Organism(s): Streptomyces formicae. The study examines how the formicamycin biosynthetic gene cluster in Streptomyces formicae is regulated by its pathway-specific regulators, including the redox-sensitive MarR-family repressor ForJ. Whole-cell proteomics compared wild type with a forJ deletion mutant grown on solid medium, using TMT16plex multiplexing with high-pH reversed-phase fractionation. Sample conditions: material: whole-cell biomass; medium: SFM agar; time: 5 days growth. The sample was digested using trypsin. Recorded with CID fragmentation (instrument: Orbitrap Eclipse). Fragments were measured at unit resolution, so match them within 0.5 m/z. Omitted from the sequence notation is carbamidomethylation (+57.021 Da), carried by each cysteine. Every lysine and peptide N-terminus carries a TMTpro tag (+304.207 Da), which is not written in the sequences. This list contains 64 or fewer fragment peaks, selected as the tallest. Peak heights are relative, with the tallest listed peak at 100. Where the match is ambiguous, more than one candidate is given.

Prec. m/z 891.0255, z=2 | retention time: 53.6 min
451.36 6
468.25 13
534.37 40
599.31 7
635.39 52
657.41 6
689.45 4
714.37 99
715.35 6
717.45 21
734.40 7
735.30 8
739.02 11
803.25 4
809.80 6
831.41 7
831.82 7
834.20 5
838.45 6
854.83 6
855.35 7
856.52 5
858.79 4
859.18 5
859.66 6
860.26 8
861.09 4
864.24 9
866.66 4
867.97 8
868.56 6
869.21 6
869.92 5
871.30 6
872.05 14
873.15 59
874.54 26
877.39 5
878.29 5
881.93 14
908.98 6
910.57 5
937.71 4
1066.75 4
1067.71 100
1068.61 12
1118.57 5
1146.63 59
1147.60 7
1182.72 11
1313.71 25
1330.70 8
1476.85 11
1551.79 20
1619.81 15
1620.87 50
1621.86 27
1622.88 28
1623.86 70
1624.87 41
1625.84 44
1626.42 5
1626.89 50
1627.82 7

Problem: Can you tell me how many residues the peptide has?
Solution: The peptide has 7 residues.

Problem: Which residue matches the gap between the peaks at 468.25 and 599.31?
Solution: The residue mass of methionine (M) is 131.04, which matches the gap of 131.06.

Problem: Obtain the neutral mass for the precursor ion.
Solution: Multiplying (m/z − 1.00728) by 2 gives a neutral mass of 1780.036 Da.

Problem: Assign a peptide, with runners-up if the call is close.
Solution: YMDKPSK
Match confidence: very high

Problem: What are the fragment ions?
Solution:
1067.71,y4+
714.37,b3+
1146.63,b4+
635.39,y3+
534.37,y4++
1313.71,y6+
881.93,parent-H2O++
468.25,b1+
1068.61,y4+ 13C
1182.72,y5+
1330.70,b6+
599.31,b2+
1147.60,b4+ 13C
715.35,b3+ 13C
451.36,y1+
1118.57,a4+

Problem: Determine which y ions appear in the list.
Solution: y1, y3, y4, y5 and y6.